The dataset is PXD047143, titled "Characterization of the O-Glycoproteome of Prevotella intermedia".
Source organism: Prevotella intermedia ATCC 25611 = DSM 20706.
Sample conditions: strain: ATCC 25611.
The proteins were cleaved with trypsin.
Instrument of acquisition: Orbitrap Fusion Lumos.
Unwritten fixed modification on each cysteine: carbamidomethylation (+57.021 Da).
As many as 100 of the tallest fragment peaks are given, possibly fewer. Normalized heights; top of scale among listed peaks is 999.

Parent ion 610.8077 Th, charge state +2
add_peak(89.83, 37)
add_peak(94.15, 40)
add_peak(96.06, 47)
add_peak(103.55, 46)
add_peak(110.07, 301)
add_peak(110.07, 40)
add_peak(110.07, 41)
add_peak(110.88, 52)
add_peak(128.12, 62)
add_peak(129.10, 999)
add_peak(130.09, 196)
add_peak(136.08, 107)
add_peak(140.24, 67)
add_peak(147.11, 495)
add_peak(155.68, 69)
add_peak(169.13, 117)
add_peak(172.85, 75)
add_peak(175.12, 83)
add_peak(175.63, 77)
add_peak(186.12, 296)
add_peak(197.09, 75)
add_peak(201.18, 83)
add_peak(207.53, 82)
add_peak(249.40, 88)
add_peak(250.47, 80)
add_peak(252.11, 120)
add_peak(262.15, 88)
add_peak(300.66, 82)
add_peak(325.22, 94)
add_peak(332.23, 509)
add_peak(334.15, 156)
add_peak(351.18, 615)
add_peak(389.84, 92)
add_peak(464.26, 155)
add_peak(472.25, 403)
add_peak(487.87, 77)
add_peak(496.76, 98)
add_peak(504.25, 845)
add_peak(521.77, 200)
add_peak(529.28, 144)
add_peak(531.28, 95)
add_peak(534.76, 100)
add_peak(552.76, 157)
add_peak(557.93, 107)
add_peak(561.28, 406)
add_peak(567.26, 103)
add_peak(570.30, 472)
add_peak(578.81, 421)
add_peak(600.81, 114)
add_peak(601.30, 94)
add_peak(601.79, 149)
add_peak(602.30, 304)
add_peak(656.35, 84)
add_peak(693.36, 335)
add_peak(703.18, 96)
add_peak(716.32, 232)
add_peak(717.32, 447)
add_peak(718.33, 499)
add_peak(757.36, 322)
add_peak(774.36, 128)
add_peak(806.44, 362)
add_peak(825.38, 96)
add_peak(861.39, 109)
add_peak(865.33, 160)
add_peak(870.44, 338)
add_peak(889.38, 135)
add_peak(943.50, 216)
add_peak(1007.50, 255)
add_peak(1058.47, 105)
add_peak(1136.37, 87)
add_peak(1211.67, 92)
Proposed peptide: VNHLM[Oxidation]YDGKK
Conf.: near certain
PTMs: oxidation on M5 | Formula: C53H85N15O16S | Calculated monoisotopic mass: 1219.6019 Da | Error: -0.9 ppm | Explained intensity: 64% | Cleavages seen: 7 of 9 | Observed mass: 1219.601 Da
Peak identities: 110.07 is immonium H, 129.10 is y1-H2O, 130.09 is y1-NH3, 136.08 is immonium Y, 147.11 is y1, 186.12 is a2, 197.09 is b2-NH3, 252.11 is int. NH, 332.23 is y3, 334.15 is b3-NH3, 351.18 is b3, 464.26 is b4, 472.25 is y8-CH4SO++, 504.25 is y8++, 529.28 is y9-CH4SO++, 552.76 is y9-NH3++, 561.28 is y9++, 578.81 is p-CH4SO++, 602.30 is p-NH3++, 693.36 is y6-CH4SO, 757.36 is y6, 774.36 is b6, 806.44 is y7-CH4SO, 861.39 is a7, 870.44 is y7, 889.38 is b7, 943.50 is y8-CH4SO, 1007.50 is y8